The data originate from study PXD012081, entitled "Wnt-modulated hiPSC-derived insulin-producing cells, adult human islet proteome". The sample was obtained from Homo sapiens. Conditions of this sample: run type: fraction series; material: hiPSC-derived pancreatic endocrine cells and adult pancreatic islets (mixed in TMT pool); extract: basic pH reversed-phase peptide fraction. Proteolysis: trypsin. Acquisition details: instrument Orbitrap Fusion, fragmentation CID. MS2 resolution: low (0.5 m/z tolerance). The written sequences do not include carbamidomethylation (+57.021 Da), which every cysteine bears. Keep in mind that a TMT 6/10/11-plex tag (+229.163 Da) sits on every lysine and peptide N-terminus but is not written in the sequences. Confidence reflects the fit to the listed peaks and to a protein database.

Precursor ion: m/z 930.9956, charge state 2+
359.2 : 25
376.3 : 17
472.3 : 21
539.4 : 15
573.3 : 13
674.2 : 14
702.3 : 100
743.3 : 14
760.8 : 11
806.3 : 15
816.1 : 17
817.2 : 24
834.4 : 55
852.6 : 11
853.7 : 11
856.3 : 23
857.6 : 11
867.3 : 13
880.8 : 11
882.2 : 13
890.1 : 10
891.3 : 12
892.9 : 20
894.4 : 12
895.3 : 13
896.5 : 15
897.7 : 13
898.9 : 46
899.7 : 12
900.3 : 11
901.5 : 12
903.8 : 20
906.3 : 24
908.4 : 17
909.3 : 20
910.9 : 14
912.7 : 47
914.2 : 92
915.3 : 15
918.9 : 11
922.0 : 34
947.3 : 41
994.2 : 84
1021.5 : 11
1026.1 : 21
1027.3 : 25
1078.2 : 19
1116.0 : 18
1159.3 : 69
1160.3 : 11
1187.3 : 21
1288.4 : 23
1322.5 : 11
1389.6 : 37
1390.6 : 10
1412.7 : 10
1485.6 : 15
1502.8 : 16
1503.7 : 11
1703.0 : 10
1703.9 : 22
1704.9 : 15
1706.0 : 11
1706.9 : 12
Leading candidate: EITTCLPDYYK
Est. probability: 99%
Other candidates: none in contention
Modifications: only the fixed ones
Theoretical neutral mass: 1859.9745 Da
Precursor mass error: +1.2 ppm
Bond coverage: 10 of 10
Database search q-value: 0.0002
Protein match: Leucine--tRNA ligase, mitochondrial (LARS2, Q15031)
Organism: Homo sapiens
Observed mass: 1859.977 Da
Order not shown by the fragments: none
Labelled peaks: {"y3": 702.3, "y5": 914.2, "b8": 1159.3, "b5": 834.4, "b6": 947.3, "y9": 1389.6, "parent-H2O++": 922.0, "b1 or y1-NH3": 359.2, "y6": 1027.3, "y4": 817.2, "y8": 1288.4, "y7": 1187.3, "b2": 472.3, "b5-H2O": 816.1, "y1": 376.3, "y10": 1502.8, "y5 M+1": 915.3, "b10": 1485.6, "y2": 539.4, "b4": 674.2, "b3": 573.3, "y10 M+1": 1503.7, "b8 M+1": 1160.3, "b9": 1322.5, "y9 M+1": 1390.6}